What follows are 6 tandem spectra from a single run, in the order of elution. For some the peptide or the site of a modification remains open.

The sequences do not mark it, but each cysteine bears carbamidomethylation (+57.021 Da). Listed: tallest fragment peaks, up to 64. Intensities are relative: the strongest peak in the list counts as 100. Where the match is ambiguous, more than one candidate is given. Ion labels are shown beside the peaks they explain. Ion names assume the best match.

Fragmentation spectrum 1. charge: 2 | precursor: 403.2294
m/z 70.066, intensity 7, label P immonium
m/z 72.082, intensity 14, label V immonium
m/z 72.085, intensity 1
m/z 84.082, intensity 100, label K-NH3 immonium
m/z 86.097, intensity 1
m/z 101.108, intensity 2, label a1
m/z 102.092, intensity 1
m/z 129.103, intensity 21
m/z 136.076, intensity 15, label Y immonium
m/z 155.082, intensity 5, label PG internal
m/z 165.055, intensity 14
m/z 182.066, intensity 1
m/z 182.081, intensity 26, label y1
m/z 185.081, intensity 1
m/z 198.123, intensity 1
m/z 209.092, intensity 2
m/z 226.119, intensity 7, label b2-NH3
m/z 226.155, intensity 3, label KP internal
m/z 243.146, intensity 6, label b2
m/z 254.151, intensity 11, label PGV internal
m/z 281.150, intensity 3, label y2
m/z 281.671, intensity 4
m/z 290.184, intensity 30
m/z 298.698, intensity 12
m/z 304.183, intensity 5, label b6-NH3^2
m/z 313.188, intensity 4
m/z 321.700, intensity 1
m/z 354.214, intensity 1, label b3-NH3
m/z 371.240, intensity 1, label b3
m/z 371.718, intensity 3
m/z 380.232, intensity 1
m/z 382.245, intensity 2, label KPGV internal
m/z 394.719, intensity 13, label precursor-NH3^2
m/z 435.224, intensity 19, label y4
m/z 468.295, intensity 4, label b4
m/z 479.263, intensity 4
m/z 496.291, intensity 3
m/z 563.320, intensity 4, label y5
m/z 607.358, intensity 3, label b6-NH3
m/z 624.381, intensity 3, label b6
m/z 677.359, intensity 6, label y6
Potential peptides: {"KNKPGVY": 0.90}
Mods: none
Monoisotopic mass: 804.4494 Da
Share of listed intensity explained: 71%
Peptide ends: one end was not made by the enzyme

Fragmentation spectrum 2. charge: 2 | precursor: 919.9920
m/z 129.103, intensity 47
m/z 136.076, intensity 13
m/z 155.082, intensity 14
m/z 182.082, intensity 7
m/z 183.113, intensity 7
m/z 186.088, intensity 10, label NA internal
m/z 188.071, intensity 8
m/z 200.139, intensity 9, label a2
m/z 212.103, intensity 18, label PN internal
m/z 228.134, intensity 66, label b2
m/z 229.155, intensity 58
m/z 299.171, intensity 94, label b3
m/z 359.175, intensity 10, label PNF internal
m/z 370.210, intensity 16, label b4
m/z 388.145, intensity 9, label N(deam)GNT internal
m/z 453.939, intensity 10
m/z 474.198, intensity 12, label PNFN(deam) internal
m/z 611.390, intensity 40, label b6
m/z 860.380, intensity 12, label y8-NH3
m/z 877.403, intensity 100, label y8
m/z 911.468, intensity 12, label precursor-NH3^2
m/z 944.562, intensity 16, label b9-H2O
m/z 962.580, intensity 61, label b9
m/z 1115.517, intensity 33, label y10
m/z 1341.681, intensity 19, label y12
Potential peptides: {"INAAKIITHPNFN(deam)GNTL": 0.75, "INAAKIITHPNFNGN(deam)TL": 0.05, "INAAKIITHPN(deam)FNGNTL": 0.05}
Too few site-determining ions to place the modification firmly.
From protein: Trypsin (P00761)
Taxon: Sus scrofa

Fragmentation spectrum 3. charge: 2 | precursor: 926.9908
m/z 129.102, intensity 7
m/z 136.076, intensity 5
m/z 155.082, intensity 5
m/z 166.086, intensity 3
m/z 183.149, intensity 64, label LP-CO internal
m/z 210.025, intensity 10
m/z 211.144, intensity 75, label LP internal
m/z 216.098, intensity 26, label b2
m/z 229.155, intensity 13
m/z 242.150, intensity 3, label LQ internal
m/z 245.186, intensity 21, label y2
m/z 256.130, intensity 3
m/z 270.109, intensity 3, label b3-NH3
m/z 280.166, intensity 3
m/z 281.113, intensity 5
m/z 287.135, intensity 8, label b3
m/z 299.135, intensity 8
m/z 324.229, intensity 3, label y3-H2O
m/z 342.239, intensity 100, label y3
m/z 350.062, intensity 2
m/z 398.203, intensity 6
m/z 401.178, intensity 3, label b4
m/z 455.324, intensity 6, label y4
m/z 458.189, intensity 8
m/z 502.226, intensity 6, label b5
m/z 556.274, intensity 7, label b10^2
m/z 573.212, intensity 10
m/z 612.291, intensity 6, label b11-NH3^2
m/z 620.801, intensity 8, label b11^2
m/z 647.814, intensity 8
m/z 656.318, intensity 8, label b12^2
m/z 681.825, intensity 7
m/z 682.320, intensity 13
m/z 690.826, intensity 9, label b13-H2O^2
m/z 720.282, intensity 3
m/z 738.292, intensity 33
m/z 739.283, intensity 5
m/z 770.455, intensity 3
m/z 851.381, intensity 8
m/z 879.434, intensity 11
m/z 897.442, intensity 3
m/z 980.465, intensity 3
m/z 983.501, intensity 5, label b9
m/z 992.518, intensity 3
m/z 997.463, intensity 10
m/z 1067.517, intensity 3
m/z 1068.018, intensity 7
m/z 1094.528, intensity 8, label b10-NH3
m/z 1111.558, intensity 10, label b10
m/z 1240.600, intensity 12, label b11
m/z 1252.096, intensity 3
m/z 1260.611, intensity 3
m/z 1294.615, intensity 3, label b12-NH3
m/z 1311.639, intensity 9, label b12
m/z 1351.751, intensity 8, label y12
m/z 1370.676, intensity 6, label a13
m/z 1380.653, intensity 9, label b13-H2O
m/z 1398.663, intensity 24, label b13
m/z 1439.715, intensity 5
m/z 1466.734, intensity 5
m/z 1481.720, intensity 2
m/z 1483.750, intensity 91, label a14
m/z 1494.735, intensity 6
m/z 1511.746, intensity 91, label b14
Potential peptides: {"TNANTPDRLQQ(deam)ASLPLL": 0.98}
Mods: deamidation on Q11
Monoisotopic mass: 1851.9690 Da
Share of listed intensity explained: 73%
From protein: Chymotrypsinogen A (P00766)
Taxon: Bos taurus

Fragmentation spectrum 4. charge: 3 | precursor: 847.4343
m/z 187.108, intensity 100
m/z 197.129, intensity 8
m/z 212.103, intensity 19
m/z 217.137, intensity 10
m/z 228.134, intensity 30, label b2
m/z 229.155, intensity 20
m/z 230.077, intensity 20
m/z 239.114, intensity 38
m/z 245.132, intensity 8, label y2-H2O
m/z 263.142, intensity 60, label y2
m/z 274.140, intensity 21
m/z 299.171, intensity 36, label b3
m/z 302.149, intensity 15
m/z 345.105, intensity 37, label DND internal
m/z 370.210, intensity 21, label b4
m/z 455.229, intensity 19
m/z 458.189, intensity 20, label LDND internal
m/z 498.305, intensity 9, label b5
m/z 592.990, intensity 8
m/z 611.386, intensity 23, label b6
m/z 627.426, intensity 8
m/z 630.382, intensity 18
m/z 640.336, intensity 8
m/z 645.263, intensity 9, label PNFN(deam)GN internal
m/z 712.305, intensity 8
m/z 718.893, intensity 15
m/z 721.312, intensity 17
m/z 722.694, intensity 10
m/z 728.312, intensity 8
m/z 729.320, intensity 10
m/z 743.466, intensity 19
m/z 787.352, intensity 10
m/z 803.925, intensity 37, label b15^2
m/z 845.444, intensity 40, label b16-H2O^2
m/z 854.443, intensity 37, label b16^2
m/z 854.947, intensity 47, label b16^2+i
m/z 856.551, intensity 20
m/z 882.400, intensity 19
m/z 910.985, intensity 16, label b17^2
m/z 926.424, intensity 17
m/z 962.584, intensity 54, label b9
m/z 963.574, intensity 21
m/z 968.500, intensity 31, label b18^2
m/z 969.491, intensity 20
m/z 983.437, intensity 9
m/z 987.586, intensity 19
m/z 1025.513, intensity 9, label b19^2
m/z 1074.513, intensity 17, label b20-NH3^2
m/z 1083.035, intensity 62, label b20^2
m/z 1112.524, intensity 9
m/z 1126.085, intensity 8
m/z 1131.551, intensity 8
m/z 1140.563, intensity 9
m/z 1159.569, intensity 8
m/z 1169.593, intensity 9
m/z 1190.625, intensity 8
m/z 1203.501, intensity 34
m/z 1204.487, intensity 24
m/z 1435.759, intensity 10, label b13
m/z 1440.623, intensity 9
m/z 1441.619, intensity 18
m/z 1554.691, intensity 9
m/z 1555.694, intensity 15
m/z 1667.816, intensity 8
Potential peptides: {"INAAKIITHPNFN(deam)GNTLDNDIML": 0.85, "INAAKIITHPN(deam)FNGNTLDNDIML": 0.10}
Too few site-determining ions to place the modification firmly.
Mods: deamidation on N13
Monoisotopic mass: 2539.2741 Da
Share of listed intensity explained: 46%
From protein: Trypsin (P00761)
Taxon: Sus scrofa

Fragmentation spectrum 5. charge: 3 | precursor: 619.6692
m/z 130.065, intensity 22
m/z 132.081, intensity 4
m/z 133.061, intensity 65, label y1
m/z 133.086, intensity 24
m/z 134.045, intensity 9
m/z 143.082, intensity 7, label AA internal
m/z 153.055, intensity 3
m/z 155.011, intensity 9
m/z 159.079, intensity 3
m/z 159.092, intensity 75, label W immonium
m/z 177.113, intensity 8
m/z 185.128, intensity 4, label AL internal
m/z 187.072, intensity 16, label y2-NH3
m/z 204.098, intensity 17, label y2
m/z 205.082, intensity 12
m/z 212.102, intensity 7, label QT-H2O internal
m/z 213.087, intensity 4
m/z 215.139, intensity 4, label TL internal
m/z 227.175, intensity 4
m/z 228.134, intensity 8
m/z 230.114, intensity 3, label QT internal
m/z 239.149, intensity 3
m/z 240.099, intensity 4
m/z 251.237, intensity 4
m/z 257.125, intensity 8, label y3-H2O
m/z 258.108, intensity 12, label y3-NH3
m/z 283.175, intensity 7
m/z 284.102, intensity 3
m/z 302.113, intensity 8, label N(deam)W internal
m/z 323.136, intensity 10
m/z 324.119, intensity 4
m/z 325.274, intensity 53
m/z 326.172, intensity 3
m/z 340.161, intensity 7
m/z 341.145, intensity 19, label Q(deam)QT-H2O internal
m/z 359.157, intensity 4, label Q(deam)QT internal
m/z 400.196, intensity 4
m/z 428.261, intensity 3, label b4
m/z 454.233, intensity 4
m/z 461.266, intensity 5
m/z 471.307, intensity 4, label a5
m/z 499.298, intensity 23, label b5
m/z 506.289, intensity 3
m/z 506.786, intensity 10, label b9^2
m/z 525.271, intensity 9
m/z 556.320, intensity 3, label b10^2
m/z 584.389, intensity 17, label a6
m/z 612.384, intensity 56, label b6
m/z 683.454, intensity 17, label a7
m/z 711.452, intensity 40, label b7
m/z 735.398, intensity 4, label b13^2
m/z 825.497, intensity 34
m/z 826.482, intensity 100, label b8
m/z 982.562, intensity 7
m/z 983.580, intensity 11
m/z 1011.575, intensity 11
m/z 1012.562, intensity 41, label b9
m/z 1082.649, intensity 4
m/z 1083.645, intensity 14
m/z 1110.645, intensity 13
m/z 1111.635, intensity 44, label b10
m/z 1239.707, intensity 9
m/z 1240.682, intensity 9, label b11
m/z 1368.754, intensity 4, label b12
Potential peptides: {"ARVTALVN(deam)WVQ(deam)QTLAAN": 0.70, "ARVTALVN(deam)WVQQ(deam)TLAAN": 0.25}
Too few site-determining ions to place the modification firmly.
From protein: Chymotrypsinogen A (P00766)
Taxon: Bos taurus

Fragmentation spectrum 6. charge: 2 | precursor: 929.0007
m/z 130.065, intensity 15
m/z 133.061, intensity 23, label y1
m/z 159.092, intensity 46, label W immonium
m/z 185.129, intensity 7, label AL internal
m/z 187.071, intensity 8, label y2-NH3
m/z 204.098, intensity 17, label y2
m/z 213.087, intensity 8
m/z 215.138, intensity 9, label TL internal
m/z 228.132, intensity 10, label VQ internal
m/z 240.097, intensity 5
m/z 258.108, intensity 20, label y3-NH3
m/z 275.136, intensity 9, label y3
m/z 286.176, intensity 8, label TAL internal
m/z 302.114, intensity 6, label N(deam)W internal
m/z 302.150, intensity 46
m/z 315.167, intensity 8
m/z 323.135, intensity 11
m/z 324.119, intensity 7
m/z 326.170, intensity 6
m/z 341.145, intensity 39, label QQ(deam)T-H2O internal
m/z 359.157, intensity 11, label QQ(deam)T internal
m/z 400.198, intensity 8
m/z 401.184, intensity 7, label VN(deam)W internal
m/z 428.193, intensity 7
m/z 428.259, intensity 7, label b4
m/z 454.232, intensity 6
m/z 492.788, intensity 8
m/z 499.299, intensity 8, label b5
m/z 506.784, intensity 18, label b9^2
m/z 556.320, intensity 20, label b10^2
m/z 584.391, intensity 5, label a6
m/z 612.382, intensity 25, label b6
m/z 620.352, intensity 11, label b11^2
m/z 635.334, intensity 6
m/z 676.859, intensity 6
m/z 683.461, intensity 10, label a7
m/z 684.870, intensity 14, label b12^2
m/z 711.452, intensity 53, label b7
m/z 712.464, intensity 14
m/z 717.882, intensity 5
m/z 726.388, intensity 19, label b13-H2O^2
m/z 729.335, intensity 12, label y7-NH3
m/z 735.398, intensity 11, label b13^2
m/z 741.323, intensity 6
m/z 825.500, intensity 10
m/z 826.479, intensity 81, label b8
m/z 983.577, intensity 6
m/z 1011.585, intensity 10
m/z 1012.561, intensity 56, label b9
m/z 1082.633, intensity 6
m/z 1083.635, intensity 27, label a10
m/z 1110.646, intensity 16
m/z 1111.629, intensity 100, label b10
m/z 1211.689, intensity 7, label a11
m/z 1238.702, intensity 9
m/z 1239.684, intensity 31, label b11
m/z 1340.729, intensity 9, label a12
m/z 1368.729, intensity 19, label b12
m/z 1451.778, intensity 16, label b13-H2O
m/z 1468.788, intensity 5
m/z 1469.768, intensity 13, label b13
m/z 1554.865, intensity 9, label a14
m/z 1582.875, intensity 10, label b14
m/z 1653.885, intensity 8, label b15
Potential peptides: {"ARVTALVN(deam)WVQQ(deam)TLAAN": 0.99}
Mods: deamidation on N8 and deamidation on Q12
Monoisotopic mass: 1855.9792 Da
Share of listed intensity explained: 78%
From protein: Chymotrypsinogen A (P00766)
Taxon: Bos taurus

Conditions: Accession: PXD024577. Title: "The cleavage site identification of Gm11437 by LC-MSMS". Species sampled: Mus musculus. The study aims to find the cleavage site that produces Famsin, the N-terminal cleavage product of the single-transmembrane protein Gm11437. The N-terminal product was purified from the culture medium of Sf9 insect cells infected with Gm11437-FLAG-His. The protein gel band was digested with different protease combinations and analysed by LC-MS/MS to map its sequence. Experimental condition: strain: Sf9 cells; material: purified protein from culture medium (gel band); genotype: expression of mouse Gm11437-FLAG-His; extract: in-gel digestion. The peptides come from proteins digested with chymotrypsin. Recorded on Q Exactive.